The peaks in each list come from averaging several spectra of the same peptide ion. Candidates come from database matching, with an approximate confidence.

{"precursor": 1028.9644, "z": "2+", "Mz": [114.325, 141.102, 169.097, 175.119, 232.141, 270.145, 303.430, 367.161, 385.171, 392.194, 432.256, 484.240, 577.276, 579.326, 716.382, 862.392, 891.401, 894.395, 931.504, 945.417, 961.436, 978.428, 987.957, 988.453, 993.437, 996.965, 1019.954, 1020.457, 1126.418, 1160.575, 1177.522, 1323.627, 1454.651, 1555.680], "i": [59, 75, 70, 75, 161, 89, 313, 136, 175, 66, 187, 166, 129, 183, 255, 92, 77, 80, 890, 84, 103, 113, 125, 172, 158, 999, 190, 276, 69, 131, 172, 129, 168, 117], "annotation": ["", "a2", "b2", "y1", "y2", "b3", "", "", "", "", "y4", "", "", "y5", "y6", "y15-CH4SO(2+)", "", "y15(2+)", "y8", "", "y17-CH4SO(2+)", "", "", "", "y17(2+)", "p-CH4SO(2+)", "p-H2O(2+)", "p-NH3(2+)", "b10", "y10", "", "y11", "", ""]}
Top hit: APTM[Oxidation]GEMYNDSKHFSIGR
Estimated probability: 80%
Close rivals: APTMGEM[Oxidation]YNDSKHFSIGR, 20%
Positional isomers that this scan does not fully resolve.

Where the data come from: Sample species: Escherichia coli. Precursor fragmentation: HCD.